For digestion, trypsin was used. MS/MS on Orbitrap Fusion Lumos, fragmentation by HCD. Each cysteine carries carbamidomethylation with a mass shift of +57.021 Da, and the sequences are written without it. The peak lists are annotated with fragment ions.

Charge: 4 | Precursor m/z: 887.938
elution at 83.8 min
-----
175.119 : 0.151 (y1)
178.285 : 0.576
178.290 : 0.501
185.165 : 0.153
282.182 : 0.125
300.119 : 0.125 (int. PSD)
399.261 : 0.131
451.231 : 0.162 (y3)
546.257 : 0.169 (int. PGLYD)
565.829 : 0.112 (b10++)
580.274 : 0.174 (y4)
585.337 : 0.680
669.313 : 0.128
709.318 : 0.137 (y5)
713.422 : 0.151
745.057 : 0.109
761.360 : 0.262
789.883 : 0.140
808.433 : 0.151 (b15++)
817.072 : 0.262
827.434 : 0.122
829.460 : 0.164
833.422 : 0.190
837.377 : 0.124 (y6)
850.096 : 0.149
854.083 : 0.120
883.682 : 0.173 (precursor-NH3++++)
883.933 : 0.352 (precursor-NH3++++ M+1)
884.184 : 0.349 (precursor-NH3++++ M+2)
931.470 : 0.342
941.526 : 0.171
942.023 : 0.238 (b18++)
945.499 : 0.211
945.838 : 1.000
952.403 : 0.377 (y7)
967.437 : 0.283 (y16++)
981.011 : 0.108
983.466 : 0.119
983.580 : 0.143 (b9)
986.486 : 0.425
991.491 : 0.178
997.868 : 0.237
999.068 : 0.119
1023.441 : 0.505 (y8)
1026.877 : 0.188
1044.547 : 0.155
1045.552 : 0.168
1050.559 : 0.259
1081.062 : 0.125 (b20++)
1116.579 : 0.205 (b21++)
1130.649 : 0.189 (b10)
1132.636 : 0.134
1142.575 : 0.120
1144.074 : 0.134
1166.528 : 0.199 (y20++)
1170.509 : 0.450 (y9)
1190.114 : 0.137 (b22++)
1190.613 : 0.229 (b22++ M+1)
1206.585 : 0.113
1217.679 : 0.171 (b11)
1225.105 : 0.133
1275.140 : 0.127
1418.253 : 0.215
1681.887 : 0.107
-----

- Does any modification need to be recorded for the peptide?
  None to report.

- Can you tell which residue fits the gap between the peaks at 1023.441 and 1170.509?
  Gap: 147.068 | Match: phenylalanine (F) | Residue mass: 147.068

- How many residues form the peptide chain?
  It contains 31 residues.

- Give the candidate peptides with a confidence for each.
  LLKGEDITLFSPSDVPGLYDAFFADQEEFER (confidence 99%)

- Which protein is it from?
  Ribonucleoside-diphosphate reductase 1 subunit alpha (nrdA, P00452), residues 347 to 377.

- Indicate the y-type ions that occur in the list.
  y1, y3, y4, y5, y6, y7, y8, y9, y16 and y20.

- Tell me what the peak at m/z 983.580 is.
  m/z: 983.580 | Ion: b9 | Description: the first 9 residues (LLKGEDITL), charge 1+